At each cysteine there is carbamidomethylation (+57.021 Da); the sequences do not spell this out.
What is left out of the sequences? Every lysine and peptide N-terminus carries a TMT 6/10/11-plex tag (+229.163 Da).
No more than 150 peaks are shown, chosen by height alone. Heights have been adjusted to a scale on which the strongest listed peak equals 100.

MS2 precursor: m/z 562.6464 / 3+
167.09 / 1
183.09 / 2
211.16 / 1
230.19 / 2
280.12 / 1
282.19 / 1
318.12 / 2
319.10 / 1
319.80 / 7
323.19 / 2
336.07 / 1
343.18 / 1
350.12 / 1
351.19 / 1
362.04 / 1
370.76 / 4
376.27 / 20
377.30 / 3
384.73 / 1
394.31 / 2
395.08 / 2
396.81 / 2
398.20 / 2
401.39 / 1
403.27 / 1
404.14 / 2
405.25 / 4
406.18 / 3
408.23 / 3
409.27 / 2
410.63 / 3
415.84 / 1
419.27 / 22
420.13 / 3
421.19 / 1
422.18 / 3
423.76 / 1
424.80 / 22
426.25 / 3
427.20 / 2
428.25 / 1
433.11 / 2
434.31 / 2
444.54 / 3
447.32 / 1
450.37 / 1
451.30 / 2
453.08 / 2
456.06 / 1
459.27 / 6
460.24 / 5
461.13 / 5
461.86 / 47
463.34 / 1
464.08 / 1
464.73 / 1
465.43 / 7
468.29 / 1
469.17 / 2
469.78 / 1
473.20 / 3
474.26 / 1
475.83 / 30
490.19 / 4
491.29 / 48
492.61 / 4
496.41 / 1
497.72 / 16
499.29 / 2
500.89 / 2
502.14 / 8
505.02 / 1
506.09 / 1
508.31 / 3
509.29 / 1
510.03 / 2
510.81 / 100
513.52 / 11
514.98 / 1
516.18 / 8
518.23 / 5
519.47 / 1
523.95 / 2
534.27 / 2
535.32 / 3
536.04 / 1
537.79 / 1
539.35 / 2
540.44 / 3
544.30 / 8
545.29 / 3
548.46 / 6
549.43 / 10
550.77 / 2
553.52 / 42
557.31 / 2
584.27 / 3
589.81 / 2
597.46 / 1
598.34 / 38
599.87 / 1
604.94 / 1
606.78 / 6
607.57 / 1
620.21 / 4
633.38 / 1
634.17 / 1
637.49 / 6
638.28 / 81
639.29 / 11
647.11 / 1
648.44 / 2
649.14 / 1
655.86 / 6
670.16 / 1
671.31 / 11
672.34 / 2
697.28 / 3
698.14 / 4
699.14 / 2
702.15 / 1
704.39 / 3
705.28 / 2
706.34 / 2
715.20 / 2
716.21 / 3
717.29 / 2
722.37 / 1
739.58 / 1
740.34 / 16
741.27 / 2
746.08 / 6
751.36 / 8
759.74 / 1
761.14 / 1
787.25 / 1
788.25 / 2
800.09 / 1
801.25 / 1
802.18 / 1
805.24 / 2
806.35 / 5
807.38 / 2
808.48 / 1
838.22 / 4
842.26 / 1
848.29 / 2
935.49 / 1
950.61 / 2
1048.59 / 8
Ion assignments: y1 (376.27); y2 (491.29); y3 (638.28); y4 (751.36); y5²⁺ (424.80); y6²⁺ (508.31); b4 (671.31); b7 (1048.59); b8²⁺ (598.34); y2-H2O (473.20); b2-H2O (426.25); b3-H2O (539.35); b5-H3PO4 (740.34); b5-H3PO4²⁺ (370.76); b6-H3PO4²⁺ (419.27); b7-H3PO4 (950.61); b7-H3PO4²⁺ (475.83); b8-H3PO4²⁺ (549.43); b9-H3PO4²⁺ (606.78); y1+i (377.30); y2-H2O+i (474.26); y3+i (639.29); b4+i (672.34); b5-H3PO4+i (741.27)
First choice: LTLNS[Phospho]PIFDK
Chance of being right: 0.99
Mods: phosphorylation on S5 | Calculated monoisotopic mass: 1684.9207 Da | Bond coverage: 6 of 9 | Neutral mass: 1684.917 Da | Stretches of unproven order: L1-N4

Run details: Taxonomy: Homo sapiens. Experimental condition: strain: HEK293T; material: cells; extract: phosphopeptide enrichment (Fe-NTA); fraction: 1. Enzymatic digestion was performed using trypsin. The instrument was Orbitrap Fusion Lumos, and the fragmentation method was CID. The fragment scans are low resolution (about ±0.5 m/z).